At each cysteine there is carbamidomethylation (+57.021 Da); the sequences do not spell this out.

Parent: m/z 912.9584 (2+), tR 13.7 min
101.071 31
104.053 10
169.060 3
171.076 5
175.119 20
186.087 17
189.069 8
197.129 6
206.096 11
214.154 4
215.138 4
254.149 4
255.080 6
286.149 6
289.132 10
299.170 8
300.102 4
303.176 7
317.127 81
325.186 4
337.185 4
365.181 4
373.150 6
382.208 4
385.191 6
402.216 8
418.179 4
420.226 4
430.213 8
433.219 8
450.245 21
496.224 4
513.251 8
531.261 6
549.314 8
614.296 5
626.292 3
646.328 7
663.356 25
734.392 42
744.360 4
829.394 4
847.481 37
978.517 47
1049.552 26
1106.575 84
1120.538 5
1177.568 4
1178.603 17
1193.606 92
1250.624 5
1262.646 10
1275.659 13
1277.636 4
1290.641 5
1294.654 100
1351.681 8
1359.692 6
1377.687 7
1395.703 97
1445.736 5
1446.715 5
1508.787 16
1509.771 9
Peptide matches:
1. MGQLTTSGAMLANVFQR (99%)
Modifications: none
Monoisotopic mass: 1823.9022 Da
Precursor error: +0.0 ppm
Explained intensity: 83%
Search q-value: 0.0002
Neutral mass: 1823.902 Da
Residues the ladder does not order: M1-G2
Identified fragments: 175.119 = y1, 303.176 = y2, 450.245 = y3, 549.314 = y4, 663.356 = y5, 734.392 = y6, 847.481 = y7, 978.517 = y8, 1049.552 = y9, 1106.575 = y10, 1193.606 = y11, 1294.654 = y12, 1395.703 = y13, 1508.787 = y14, 189.069 = b2, 317.127 = b3, 430.213 = b4, 531.261 = b5, 286.149 = y2-17, 433.219 = y3-17, 646.328 = y5-17, 1277.636 = y12-17, 1377.687 = y13-18, 300.102 = b3-17, 513.251 = b5-18, 614.296 = b6-18, 289.132 = a3, 402.216 = a4, 186.087 = internal GQ, 197.129 = internal LT-18, 215.138 = internal LT, 299.170 = internal GQL, 101.071 = Q immonium, 104.053 = M immonium

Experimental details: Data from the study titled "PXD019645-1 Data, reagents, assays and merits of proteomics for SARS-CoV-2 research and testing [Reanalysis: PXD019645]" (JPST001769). Digestion: trypsin. Data were collected on Orbitrap Fusion Lumos.